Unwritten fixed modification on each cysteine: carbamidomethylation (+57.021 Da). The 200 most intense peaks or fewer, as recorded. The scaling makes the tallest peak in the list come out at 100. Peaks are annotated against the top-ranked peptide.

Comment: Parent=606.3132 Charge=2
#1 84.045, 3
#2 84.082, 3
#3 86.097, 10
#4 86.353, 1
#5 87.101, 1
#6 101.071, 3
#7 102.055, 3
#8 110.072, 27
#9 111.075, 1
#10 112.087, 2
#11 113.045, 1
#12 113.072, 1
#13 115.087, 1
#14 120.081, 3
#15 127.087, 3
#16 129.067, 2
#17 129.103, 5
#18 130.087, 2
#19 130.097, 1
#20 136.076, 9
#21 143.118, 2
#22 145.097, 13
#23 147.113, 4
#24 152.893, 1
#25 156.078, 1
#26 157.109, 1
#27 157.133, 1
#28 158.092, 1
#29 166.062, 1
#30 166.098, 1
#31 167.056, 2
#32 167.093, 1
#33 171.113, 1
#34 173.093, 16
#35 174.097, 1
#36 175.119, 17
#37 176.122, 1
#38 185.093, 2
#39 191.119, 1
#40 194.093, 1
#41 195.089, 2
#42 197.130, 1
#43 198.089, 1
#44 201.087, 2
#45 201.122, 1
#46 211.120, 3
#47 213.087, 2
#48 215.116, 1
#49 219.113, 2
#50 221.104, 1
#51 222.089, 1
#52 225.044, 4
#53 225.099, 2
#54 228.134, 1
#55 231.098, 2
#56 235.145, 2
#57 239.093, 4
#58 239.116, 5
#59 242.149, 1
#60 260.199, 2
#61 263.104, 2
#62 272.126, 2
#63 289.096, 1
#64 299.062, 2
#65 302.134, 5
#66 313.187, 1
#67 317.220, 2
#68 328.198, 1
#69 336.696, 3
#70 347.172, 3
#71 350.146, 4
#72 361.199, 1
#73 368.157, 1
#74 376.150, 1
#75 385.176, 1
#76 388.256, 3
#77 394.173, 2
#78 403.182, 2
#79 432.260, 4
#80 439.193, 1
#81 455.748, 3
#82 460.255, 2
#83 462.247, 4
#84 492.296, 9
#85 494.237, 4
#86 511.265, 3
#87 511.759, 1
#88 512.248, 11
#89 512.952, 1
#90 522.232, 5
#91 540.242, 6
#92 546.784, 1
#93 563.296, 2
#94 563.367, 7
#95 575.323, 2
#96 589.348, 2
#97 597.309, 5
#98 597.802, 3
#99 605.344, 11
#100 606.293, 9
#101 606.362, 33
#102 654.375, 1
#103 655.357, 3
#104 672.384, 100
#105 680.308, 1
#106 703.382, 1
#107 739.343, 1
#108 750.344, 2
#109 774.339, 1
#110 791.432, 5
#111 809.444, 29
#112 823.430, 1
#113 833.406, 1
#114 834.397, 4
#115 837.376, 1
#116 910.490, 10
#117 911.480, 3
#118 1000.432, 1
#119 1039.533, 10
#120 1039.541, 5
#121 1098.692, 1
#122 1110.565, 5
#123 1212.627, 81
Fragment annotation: 84.045 -> E-H2O immonium | 86.097 -> L/I immonium | 87.101 -> L/I immonium M+1 | 102.055 -> E immonium | 110.072 -> H immonium | 111.075 -> H immonium M+1 | 112.087 -> R-NH3 immonium | 145.097 -> a2 | 157.109 -> y1-H2O | 158.092 -> y1-NH3 | 173.093 -> b2 | 174.097 -> b2 M+1 | 175.119 -> y1 | 176.122 -> y1 M+1 | 201.087 -> int. AE | 211.120 -> int. TH-CO | 213.087 -> int. ET-H2O | 221.104 -> int. TH-H2O | 231.098 -> int. ET | 239.116 -> int. TH | 302.134 -> b3 | 336.696 -> y5^2+ | 350.146 -> int. ETH-H2O | 361.199 -> y2 | 368.157 -> int. ETH | 385.176 -> b4-H2O | 403.182 -> b4 | 439.193 -> int. AETH | 455.748 -> y7^2+ | 462.247 -> y3 | 511.265 -> y8-H2O^2+ | 511.759 -> y8-NH3^2+ | 512.248 -> a5 | 522.232 -> b5-H2O | 540.242 -> b5 | 546.784 -> y9-H2O^2+ | 597.309 -> p-H2O^2+ | 597.802 -> p-NH3^2+ | 654.375 -> y5-H2O | 655.357 -> y5-NH3 | 672.384 -> y5 | 791.432 -> y6-H2O | 809.444 -> y6 | 910.490 -> y7 | 1039.533 -> y8 | 1110.565 -> y9
Best match: TAETHPLTWR (99%)
Precursor error: +2.0 ppm
Intensity explained: 54%
Bonds covered: 8 of 9
Precursor neutral mass: 1210.612 Da
Order not fixed by the main ion series: P6-L7

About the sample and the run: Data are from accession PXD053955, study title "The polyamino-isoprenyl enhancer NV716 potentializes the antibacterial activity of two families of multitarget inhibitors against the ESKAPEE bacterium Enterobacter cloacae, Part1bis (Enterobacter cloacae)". Sample organism: Enterobacter cloacae. Sample conditions: strain: ATCC 23355; material: cell lysate; extract: streptavidin enrichment of click-labelled proteins. enzyme=trypsin. MS instrument: Q Exactive Plus. These are deconvoluted peaks, so an ion of higher charge, the precursor included, can appear at its 1+ m/z.